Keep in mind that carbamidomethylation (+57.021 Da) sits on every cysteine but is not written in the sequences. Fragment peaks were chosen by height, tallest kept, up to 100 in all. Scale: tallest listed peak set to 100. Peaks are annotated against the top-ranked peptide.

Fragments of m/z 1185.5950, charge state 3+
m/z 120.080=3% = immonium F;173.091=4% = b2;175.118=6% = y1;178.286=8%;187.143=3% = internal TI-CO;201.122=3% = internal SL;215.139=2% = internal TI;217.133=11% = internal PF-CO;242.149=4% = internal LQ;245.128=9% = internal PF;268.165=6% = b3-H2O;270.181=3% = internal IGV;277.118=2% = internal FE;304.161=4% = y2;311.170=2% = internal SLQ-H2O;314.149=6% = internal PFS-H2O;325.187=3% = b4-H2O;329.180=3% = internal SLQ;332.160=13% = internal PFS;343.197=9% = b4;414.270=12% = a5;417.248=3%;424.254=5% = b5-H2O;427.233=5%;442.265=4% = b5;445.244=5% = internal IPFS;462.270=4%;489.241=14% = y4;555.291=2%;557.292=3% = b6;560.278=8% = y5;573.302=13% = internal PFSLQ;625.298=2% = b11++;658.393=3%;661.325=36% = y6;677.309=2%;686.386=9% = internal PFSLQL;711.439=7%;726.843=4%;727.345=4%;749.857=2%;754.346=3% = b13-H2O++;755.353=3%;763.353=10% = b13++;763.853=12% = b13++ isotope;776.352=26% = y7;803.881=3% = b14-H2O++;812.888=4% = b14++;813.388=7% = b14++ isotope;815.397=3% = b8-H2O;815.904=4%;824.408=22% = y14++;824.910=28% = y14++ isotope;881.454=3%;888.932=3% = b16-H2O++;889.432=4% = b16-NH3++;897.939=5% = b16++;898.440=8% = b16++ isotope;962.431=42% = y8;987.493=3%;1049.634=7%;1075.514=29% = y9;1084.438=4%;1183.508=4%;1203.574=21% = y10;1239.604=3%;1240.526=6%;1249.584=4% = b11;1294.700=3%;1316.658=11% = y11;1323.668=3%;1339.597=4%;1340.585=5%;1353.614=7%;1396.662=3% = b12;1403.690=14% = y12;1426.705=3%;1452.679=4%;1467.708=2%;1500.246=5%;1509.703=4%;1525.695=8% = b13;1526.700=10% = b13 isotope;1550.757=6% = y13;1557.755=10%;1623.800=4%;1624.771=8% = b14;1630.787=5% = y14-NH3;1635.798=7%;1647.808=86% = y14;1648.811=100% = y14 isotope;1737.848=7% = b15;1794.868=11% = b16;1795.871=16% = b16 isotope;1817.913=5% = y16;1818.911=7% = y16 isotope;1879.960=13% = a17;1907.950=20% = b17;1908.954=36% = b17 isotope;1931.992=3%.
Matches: {"ATIGVDFEMERFEVLGIPFSLQLWDTAGQER": "confident"}
Modifications: none
Molecular formula: C161H244N40O49S
Calculated monoisotopic mass: 3553.7552 Da
Explained intensity: 85%
Backbone bonds with an ion: 23 of 30
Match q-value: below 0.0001
Protein match: Ras-related protein Rab-34 (RAB34, Q9BZG1)
Location: 83-113
Observed mass: 3553.763 Da

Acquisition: organism=Homo sapiens. The sample: strain: U2OS; material: cells; genotype: overexpression of TMEM55B-GFP; extract: GFP immunoprecipitation, gel bands. Cleavage enzyme: trypsin. The measurements used Orbitrap Fusion Lumos as the mass spectrometer and HCD for fragmentation.